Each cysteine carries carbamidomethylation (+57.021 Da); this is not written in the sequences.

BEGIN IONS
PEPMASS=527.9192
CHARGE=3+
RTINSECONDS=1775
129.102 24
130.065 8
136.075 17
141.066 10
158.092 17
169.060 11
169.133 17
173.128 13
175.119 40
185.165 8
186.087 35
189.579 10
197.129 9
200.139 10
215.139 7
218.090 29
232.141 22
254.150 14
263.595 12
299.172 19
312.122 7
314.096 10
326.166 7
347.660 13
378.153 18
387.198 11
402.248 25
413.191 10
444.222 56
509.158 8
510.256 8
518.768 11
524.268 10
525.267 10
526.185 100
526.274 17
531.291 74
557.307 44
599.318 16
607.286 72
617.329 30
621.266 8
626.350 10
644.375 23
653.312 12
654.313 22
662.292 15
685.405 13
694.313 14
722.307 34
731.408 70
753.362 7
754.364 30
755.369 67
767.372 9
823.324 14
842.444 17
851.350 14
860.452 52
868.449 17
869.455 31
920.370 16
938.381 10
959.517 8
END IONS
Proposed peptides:
  HGNCGPVESIEVQR, very high, 99%
Modifications: only the fixed ones; Theoretical neutral mass: 1580.7365 Da; Precursor error: -0.5 ppm; Share of listed intensity explained: 45%; Bond coverage: 9 of 13; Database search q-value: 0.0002; Taxon: Pisum sativum; Residues whose order the peaks leave open: H1-C4, V12-Q13
Fragment annotation:
ion	m/z
y(1)-NH3	158.092
PV-CO internal	169.133
y(1)	175.119
PV internal	197.129
GPV internal	254.150
b(5)^2	263.595
b(6)^2	312.122
y(3)	402.248
b(5)-NH3	509.158
b(5)	526.185
y(4)	531.291
y(10)^2	557.307
y(5)	644.375
a(7)	694.313
b(7)	722.307
y(6)	731.408
y(7)-H2O	842.444
b(8)	851.350
y(7)	860.452
b(9)-H2O	920.370
b(9)	938.381
y(8)	959.517

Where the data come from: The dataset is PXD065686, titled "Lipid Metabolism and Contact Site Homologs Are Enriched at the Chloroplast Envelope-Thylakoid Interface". The sample was taken from Lathyrus oleraceus. Sample conditions: material: chloroplast membrane fraction; extract: sucrose gradient membrane fraction, in-gel tryptic digest. Digestion enzyme: trypsin. These spectra were measured on Orbitrap Eclipse.